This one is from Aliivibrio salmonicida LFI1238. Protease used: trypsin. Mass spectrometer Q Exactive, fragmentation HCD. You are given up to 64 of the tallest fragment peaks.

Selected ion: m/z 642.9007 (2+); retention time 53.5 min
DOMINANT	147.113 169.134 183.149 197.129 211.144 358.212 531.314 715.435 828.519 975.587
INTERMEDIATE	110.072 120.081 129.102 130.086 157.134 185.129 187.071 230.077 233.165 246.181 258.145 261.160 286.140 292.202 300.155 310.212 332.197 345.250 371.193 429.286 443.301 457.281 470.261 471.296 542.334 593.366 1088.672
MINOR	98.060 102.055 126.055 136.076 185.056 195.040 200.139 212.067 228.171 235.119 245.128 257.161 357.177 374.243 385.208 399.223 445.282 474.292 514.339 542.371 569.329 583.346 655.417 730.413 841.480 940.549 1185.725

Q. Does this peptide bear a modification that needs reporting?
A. Nope.

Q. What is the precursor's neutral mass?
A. Evaluating 2 × (m/z − 1.00728) gives 1283.787 Da.

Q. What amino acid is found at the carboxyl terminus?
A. Lysine, K.

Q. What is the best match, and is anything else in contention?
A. VPLFIAIGEVVK (0.99)

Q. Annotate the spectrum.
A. imm(E) at 102.06; imm(F) at 120.08; y1-H2O at 129.10; y1-NH3 at 130.09; y1 at 147.11; int(IA-CO) at 157.13; a2 at 169.13; int(PL-CO) at 183.15; int(IA) at 185.13; int(GE) at 187.07; b2 at 197.13; int(PL) at 211.14; y2-H2O at 228.17; int(LF-CO) at 233.17; y2 at 246.18; int(LF) at 261.16; int(GEV) at 286.14; b3-H2O at 292.20; int(IGE) at 300.16; b3 at 310.21; int(FIA) at 332.20; y3 at 345.25; int(PLF) at 358.21; int(AIGE) at 371.19; int(LFI) at 374.24; int(GEVV) at 385.21; int(IGEV) at 399.22; a4 at 429.29; int(LFIA) at 445.28; b4 at 457.28; int(PLFI) at 471.30; y4 at 474.29; y5 at 531.31; int(PLFIA) at 542.33; y11++ at 593.37; int(PLFIAI) at 655.42; y7 at 715.44; y8 at 828.52; b9 at 940.55; y9 at 975.59; y10 at 1088.67; y11 at 1185.73

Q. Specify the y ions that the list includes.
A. y1, y2, y3, y4, y5, y7, y8, y9, y10 and y11.

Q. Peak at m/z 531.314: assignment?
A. m/z: 531.314 | Ion: y5 | Description: the last 5 residues (GEVVK), charge 1+